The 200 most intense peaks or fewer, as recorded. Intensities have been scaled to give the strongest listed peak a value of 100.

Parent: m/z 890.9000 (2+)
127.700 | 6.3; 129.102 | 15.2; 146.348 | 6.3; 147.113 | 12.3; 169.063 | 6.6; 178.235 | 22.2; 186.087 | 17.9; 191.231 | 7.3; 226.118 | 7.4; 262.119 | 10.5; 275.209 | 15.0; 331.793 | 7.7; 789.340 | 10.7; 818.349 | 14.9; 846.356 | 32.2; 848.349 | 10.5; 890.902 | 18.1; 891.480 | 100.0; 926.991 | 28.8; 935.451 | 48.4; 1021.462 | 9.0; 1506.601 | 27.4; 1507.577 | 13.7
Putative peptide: GQFNFDHPDAFDDKK
Confidence: 0.90
Modified residues: none
Molecular formula: C80H109N21O26
Precursor error: +0.1 ppm
Neutral mass: 1779.785 Da
Stretches of unproven order: G1-Q2, F3-H7, P8-D13
Peak annotations: [(129.102, "y1-H2O"), (147.113, "y1"), (169.063, "b2-NH3"), (186.087, "b2"), (262.119, "int(FN)"), (275.209, "y2"), (846.356, "b7"), (890.902, "prec^2"), (935.451, "y8"), (1506.601, "b13")]

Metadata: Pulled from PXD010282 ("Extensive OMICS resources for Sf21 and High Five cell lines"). The study's record names Spodoptera frugiperda and Trichoplusia ni. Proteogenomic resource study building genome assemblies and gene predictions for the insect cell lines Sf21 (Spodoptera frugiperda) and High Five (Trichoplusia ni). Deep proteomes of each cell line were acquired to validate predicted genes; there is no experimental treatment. The sample: strain: High Five; material: cells; extract: tryptic peptides, high pH reversed-phase prefractionated; method: MaxQuant Andromeda peak list, HCD FTMS. Proteolysis: trypsin. Multiply charged fragments may be listed at their singly charged m/z, since the data were charge-deconvoluted.